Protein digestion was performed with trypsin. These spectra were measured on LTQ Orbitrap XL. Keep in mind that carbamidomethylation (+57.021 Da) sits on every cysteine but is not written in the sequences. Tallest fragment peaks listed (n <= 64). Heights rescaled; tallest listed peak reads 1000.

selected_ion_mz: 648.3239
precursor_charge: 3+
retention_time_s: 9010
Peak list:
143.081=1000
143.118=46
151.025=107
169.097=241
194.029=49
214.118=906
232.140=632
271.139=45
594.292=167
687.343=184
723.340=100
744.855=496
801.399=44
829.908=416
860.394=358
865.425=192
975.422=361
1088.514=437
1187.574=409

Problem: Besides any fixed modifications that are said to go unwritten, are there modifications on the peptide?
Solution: No, none.

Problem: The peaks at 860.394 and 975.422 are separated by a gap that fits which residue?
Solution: Here the gap is 115.028, a match for aspartate (D) with its residue mass of 115.027.

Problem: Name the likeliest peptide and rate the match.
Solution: AAAAGIDSVVLDHTQFDGR, high

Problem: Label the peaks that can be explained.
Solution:
143.081: b(2)
214.118: b(3)
232.140: y(2)
271.139: internal AAAG
594.292: y(10)(2+)
687.343: y(12)(2+)
723.340: y(6)
744.855: y(13)(2+)
801.399: y(14)(2+)
829.908: y(15)(2+)
860.394: y(7)
865.425: y(16)(2+)
975.422: y(8)
1088.514: y(9)
1187.574: y(10)

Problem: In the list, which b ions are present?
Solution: b2 and b3.

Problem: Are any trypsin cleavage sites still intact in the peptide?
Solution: No missed sites.

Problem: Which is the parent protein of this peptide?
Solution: Phosphoribosylglycinamide formyltransferase (purN, Q88MB0), residues 51 to 69.